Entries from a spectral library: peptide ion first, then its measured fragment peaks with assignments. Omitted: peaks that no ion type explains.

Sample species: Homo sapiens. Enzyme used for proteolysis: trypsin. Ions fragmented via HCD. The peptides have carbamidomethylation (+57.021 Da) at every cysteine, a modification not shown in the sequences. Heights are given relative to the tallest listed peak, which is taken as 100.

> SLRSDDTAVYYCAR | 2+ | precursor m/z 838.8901
157.108 / 3 (y1-H2O)
158.092 / 4 (y1-NH3)
173.128 / 20 (a2)
175.119 / 19 (y1)
201.123 / 8 (b2)
229.129 / 4 (y2-NH3)
232.075 / 2 (int(CA))
246.156 / 5 (y2)
324.101 / 3 (int(YC))
340.197 / 5 (b3-NH3)
357.224 / 15 (b3)
389.160 / 15 (y3-NH3)
395.139 / 1 (int(YCA))
406.187 / 5 (y3)
416.262 / 1 (a4)
427.230 / 1 (b4-NH3)
444.256 / 2 (b4)
487.164 / 3 (int(YYC))
542.256 / 2 (b5-NH3)
552.224 / 7 (y4-NH3)
554.766 / 2 (b10^2)
559.283 / 40 (b5)
569.249 / 9 (y4)
656.302 / 2 (b6-H2O)
674.310 / 91 (b6)
715.285 / 6 (y5-NH3)
730.317 / 9 (y12-NH3^2)
732.313 / 19 (y5)
738.830 / 8 (y12^2)
775.358 / 2 (b7)
829.369 / 3 (b8-NH3)
829.883 / 23 (p-H2O^2)
846.394 / 11 (b8)
902.418 / 15 (y7)
917.468 / 5 (a9)
928.435 / 2 (b9-NH3)
945.463 / 29 (b9)
985.451 / 1 (y8-H2O)
986.443 / 2 (y8-NH3)
1003.465 / 100 (y8)
1080.529 / 5 (a10)
1091.502 / 2 (b10-NH3)
1100.480 / 3 (y9-H2O)
1101.469 / 2 (y9-NH3)
1108.525 / 24 (b10)
1118.492 / 40 (y9)
1215.506 / 2 (y10-H2O)
1216.510 / 2 (y10-H2O+i)
1233.519 / 9 (y10)
1243.595 / 5 (a11)
1271.589 / 11 (b11)
1302.543 / 2 (y11-H2O)
1303.542 / 2 (y11-H2O+i)
1320.551 / 34 (y11)
1403.624 / 2 (a12)
1431.626 / 6 (b12)
1459.627 / 9 (y12-NH3)
1474.660 / 8 (a13)
1502.657 / 9 (b13)
Est. probability: 99%